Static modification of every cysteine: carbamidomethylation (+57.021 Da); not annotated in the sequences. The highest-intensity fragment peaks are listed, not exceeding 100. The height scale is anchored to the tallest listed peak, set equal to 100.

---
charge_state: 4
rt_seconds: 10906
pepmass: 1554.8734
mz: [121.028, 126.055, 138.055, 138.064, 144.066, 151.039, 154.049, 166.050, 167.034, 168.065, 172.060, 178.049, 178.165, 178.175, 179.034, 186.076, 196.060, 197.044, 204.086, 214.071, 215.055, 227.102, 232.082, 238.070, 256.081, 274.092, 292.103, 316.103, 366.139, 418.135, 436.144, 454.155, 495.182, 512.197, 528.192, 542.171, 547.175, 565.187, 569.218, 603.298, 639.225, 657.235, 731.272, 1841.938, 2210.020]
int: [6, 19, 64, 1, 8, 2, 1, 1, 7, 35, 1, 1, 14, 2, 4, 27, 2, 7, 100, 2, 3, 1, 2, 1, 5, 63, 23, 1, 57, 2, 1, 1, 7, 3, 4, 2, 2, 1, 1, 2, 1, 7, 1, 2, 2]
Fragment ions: no assignments
Hits: no confident match

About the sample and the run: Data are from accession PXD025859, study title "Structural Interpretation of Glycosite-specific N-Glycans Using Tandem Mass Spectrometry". Recorded for this sample: organism: Mus musculus; material: brain; treatment: untreated; extract: C18 desalting, MAX then HILIC glycopeptide enrichment. Protease for the digest: trypsin. The instrument was Orbitrap Fusion Lumos, and the fragmentation method was HCD.